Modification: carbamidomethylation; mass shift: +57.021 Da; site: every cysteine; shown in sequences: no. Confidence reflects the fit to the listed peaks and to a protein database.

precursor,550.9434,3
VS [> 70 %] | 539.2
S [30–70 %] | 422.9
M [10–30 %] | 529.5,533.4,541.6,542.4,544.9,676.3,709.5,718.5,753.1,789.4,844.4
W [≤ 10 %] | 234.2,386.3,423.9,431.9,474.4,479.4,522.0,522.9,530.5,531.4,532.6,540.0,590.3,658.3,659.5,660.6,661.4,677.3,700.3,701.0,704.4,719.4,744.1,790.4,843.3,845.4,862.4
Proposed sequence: KTTEESLGTNQEVSK (near certain, 99%)
Elemental formula: C67H115N19O29
Theoretical neutral mass: 1649.8108 Da
Intensity explained: 33%
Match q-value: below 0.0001
Fragment assignments:
ion	m/z
y2+	234.2
b7-H2O++	386.3
y8-H2O++	422.9
y8++	431.9
b9++	474.4
y9-H2O++	479.4
y5+	590.3
b6-H2O+	658.3
b6+	676.3
b6+ M+1	677.3
y6+	704.4
b13++	709.5
b14++ or y14-H2O++	753.1
b7+	789.4
b7+ M+1	790.4
y8+	862.4

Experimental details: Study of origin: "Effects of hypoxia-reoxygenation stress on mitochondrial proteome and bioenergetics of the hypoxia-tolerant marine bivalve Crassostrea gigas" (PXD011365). The biological source of the sample is Magallana gigas. Conditions of this sample: material: gill mitochondria; extract: phosphoprotein-enriched mitochondrial proteins. Digestion: trypsin. Low-resolution MS/MS; allow 0.5 m/z on fragment masses.